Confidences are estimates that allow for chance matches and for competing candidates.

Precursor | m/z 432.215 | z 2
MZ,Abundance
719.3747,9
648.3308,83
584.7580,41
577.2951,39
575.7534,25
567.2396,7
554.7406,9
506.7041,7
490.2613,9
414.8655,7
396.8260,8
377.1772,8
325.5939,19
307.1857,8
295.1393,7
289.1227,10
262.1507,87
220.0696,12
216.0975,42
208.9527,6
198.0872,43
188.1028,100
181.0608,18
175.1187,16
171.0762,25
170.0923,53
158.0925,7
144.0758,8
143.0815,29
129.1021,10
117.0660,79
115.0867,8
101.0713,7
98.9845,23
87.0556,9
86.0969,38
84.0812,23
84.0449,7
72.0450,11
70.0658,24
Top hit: NTASLN[+0.9840]SR
Confidence: 0.99
PTMs: deamidation on N6
Chemical formula: C33H58N12O15
Calculated mass: 862.4145 Da
Intensity explained: 49%
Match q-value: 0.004
Peaks accounted for: {"86.0969": "L/I immonium", "87.0556": "a1", "158.0925": "y1-NH3", "175.1187": "y1", "188.1028": "a2", "198.0872": "b2-H2O", "216.0975": "b2", "262.1507": "y2", "377.1772": "y3", "490.2613": "y4", "577.2951": "y5", "648.3308": "y6"}

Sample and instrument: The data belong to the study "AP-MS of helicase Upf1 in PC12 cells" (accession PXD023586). Sample conditions: organism: Rattus norvegicus; strain: PC12; material: cells; treatment: none (naive); extract: immunoprecipitate, on-bead tryptic digest; mixed pair: Upf1 IP (heavy 18O) and IgG control IP (light 16O). Digested with trypsin. Instrument used: Q Exactive. Fragmentation used: HCD.